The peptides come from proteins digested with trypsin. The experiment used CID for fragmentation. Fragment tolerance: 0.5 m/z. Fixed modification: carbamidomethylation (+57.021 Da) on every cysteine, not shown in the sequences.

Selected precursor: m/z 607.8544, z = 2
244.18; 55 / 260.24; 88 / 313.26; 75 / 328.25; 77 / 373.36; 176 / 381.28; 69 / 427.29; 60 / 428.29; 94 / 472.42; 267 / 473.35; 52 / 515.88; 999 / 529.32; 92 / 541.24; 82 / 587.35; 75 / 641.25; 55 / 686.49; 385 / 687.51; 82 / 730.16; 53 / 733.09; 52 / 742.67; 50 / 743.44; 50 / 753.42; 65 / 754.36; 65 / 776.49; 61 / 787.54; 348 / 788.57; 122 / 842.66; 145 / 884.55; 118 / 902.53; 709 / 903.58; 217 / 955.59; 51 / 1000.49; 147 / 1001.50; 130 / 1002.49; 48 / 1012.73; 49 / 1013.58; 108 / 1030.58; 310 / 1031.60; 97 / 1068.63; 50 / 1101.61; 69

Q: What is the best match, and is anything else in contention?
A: {"LAQDTVDVLLK": "almost certain, 99%"}

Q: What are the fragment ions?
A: 515.88 = y(9)++ | 902.53 = y(8)+ | 686.49 = y(6)+ | 787.54 = y(7)+ | 1030.58 = y(9)+ | 472.42 = y(4)+ | 903.58 = y(8)+ isotope | 373.36 = y(3)+ | 842.66 = b(8)+ | 788.57 = y(7)+ isotope | 884.55 = y(8)-H2O+ | 1013.58 = y(9)-NH3+ | 1031.60 = y(9)+ isotope | 428.29 = b(4)+ | 529.32 = b(5)+ | 260.24 = y(2)+ | 687.51 = y(6)+ isotope | 313.26 = b(3)+ | 587.35 = y(5)+ | 1101.61 = y(10)+ | 473.35 = y(4)+ isotope | 955.59 = b(9)+ | 1068.63 = b(10)+ | 743.44 = b(7)+ | 1012.73 = y(9)-H2O+

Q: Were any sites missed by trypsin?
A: No missed cleavages.

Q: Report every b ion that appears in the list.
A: b3, b4, b5, b7, b8, b9 and b10.